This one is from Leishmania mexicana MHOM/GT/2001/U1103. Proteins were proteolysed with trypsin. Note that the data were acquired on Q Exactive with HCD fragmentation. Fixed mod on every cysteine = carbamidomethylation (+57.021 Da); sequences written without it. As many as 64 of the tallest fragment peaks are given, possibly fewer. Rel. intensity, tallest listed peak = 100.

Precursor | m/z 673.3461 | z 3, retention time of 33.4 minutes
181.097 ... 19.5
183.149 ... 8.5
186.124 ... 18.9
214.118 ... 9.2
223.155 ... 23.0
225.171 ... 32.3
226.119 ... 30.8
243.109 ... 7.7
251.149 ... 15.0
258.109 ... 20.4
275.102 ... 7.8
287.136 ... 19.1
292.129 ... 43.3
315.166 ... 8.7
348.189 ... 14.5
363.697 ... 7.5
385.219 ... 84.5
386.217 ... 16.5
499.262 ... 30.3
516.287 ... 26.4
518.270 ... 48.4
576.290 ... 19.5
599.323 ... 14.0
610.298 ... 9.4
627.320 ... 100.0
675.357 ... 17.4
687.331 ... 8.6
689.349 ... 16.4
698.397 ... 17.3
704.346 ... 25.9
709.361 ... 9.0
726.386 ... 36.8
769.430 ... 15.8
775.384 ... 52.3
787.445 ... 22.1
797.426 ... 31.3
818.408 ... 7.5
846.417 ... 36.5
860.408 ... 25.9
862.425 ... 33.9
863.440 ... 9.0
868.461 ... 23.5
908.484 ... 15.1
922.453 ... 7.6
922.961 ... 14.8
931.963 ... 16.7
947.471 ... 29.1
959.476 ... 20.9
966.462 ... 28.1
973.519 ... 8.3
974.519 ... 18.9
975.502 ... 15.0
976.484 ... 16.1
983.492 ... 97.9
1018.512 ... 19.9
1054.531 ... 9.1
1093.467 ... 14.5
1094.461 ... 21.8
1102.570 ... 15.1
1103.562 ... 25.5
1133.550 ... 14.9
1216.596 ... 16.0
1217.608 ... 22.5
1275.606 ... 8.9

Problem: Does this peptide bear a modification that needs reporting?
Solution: Nope.

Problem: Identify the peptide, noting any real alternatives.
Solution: RIDNQVAADATAAQFRDR (prob. 99%)

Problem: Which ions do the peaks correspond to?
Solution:
ion	m/z
internal-NQ	243.109
internal-AAD	258.109
internal-ATAA	315.166
b6^2+	363.697
b3	385.219
b4	499.262
y9^2+	518.270
y4-17	576.290
a5	599.323
b5-17	610.298
b5	627.320
a6	698.397
y5-17	704.346
b6-17	709.361
b6	726.386
a7	769.430
y6-17	775.384
b7	797.426
y7-17	846.417
y7	863.440
b8	868.461
b17^2+	922.453
b17^2+ 13C	922.961
y8-17	947.471
b9-17	966.462
b9	983.492
y9-17	1018.512
b10	1054.531
y12-17	1275.606

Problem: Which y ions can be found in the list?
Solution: y7 and y9.

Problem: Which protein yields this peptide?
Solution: Uncharacterized protein (LMXM_09_0365, E9AMN7), residues 68 to 85.